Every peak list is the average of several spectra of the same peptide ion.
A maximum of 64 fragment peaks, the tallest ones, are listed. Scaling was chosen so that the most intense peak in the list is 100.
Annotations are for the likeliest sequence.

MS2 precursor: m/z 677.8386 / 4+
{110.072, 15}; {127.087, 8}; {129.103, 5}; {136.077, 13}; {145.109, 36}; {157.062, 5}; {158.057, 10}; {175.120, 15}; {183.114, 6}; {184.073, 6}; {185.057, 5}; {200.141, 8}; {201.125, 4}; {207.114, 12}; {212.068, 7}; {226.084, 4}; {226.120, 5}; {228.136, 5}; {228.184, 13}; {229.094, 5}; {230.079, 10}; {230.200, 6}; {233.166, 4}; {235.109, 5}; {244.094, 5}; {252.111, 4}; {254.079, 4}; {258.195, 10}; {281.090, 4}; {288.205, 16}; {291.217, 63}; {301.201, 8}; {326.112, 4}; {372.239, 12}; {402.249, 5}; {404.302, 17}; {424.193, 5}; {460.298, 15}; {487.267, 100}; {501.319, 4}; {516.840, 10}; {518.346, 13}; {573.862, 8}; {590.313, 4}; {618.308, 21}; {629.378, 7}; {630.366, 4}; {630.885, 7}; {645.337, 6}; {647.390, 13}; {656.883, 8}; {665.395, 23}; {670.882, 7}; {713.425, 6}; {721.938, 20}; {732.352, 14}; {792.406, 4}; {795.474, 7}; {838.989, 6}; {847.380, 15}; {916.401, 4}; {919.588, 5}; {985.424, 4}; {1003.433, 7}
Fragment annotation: 487.27 = b3; 291.22 = y1; 145.11 = intact tag; 665.40 = y9-H3PO4(2+); 618.31 = b4; 721.94 = y10-H3PO4(2+); 404.30 = y2; 460.30 = y5(2+); 847.38 = b6; 732.35 = b5; 518.35 = y3; 647.39 = y4; 207.11 = int. SF-CO; 372.24 = b2; 230.08 = int. ND; 258.20 = b1; 516.84 = y6(2+); 200.14 = int. NL-CO; 573.86 = y7(2+); 795.47 = y11-H3PO4(2+); 629.38 = y4-H2O; 630.89 = y8(2+); 1003.43 = b8-H2O; 230.20 = a1; 838.99 = y12-H3PO4(2+); 229.09 = int. NN; 228.14 = int. NL; 402.25 = int. K[iTRAQ4plex]E; 244.09 = int. EN; 919.59 = y5; 235.11 = int. SF; 630.37 = y4-NH3; 590.31 = a4; 501.32 = y3-NH3; 281.09 = int. LS[Phospho]; 226.08 = int. EN-H2O; 916.40 = b7-H2O
Leading candidate: [iTRAQ4plex]-LNDMNDSSFLS[Phospho]NNLK[iTRAQ4plex]ENLK[iTRAQ4plex]
Confidence: very high, 98%
Other candidates: none found
Modified residues: an iTRAQ 4-plex tag on the N-terminus, phosphorylation on S11, an iTRAQ 4-plex tag on K15 and an iTRAQ 4-plex tag on K19; Chemical formula: C104[13C]9H187N29[15N]3O40PS; Theoretical neutral mass: 2707.3254 Da; Matched intensity: 72%; Stretches of unproven order: S7-S11

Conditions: Taxon: Plasmodium falciparum. Which fragmentation method? HCD.